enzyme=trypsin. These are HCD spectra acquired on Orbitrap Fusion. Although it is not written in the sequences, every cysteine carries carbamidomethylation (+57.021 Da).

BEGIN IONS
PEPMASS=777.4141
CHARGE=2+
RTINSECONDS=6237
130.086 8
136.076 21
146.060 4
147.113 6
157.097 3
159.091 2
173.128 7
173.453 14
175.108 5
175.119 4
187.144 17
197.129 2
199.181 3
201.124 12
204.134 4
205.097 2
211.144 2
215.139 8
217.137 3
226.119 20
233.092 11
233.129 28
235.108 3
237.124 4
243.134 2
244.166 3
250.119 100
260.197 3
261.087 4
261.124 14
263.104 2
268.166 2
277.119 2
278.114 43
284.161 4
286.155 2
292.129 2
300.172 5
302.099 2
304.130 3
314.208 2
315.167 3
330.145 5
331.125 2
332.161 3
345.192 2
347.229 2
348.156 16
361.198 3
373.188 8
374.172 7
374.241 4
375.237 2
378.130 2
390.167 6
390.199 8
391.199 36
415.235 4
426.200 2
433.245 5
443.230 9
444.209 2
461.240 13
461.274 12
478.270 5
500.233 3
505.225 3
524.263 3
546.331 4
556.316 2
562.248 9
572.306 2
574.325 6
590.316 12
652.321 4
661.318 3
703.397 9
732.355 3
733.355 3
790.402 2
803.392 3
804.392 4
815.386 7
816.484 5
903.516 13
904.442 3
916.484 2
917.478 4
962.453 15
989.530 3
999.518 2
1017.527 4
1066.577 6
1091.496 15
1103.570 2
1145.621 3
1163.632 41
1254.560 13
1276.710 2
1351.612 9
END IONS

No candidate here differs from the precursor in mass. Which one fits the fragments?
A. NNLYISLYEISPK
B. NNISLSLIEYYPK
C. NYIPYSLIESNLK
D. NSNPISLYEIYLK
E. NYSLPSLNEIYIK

C - NYIPYSLIESNLK.

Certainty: 99%
Ions assigned:
250.12	a2
278.11	b2
1163.63	y10
391.20	b3
233.13	internal PY-CO
136.08	immonium Y
348.16	internal PYS
261.12	internal PY
461.24	internal IPYS
903.52	y8
590.32	y5
461.27	y4
201.12	internal SL
703.40	y6
130.09	y1-NH3
215.14	internal IE-CO
373.19	b3-H2O
173.13	internal SL-CO
374.17	b3-NH3
574.33	internal PYSLI
147.11	y1
1066.58	y9
330.15	internal PYS-H2O
816.48	y7
374.24	y3
261.09	b2-NH3
260.20	y2
1145.62	y10-H2O
315.17	internal SNL
243.13	internal IE
572.31	y5-H2O
331.13	internal ESN
314.21	internal SLI
444.21	internal IESN
1276.71	y11
211.14	internal IP
Likely also present: TTPYEFYQYWR (2+, m/z 777.36): y1 175.12, y2 361.20, y3 524.26, y4 652.32, y5 815.39, y6 962.45, y7 1091.50, y8 1254.56, y9 1351.61